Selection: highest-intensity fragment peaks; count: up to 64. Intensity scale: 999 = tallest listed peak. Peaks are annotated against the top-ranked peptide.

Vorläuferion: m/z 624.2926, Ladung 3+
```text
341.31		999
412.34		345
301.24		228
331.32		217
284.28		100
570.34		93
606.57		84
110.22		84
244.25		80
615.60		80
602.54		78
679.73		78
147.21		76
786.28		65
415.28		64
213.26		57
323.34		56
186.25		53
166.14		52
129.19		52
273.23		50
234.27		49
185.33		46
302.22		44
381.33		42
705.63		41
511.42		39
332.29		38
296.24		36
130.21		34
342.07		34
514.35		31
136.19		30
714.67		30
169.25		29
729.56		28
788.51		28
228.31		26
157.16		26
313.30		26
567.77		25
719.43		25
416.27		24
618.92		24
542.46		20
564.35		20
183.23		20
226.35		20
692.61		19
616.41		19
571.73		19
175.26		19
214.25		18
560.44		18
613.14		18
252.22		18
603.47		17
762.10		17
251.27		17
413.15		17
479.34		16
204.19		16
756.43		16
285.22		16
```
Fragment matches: 110.22 immonium H; 129.19 y1-H2O; 147.21 y1; 234.27 y2; 301.24 b2; 313.30 y3-H2O; 331.32 y3; 415.28 b3; 416.27 b3 isotope; 514.35 b4; 542.46 b10^2+; 602.54 y6; 603.47 y6 isotope; 788.51 y7
Interpretation: YHNVGGGC(cam)THWGTIPSK
Confidence: 99%
Alternative assignments: n/a
Theoretical neutral mass: 1869.8581 Da | Error: -1.1 ppm | Share of listed intensity explained: 24% | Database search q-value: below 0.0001

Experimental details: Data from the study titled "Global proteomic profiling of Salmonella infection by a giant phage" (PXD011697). Sample conditions: organism: Salmonella enterica serovar Typhimurium; material: cells; medium: M9CA medium with glucose. Digestion enzyme: trypsin. Instrument for these spectra: Orbitrap Fusion Lumos. Low-resolution MS/MS; allow 0.5 m/z on fragment masses.